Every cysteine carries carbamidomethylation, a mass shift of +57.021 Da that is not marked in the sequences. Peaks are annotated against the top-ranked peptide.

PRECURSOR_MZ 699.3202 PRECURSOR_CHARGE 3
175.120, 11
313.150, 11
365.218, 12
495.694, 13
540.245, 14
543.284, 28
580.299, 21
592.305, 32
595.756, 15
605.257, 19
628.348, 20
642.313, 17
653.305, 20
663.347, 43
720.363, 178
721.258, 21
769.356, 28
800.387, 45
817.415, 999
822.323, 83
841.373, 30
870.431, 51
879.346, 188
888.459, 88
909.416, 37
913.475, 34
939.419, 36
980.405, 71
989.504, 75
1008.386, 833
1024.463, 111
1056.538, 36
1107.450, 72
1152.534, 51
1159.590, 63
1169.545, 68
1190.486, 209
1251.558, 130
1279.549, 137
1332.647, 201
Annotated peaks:
y8: 817.415
b8: 1008.386
b10-H2O: 1190.486
b7: 879.346
y7: 720.363
b11: 1279.549
y9: 888.459
b6: 822.323
y10: 989.504
b9: 1107.450
y9-H2O: 870.431
y8-NH3: 800.387
y6: 663.347
y5: 592.305
b10-H2O++: 595.756
b8-H2O++: 495.694
int PGAS: 313.150
y1: 175.120
Peptide call: [Formyl]-EYREDTGEVTAPGASQTTR
Assignment confidence: 0.75

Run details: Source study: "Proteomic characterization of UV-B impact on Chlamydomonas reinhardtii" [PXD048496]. The sample was sourced from Chlamydomonas reinhardtii. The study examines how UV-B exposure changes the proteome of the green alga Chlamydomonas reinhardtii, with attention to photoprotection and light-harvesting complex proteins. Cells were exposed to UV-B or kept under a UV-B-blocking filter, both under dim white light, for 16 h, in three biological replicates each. The sample: material: cells, membrane-enriched pellet; treatment: UV-B; time: 16 h; medium: High Salt Medium. Proteins were subjected to digestion with trypsin. The peptides were measured on Q Exactive HF.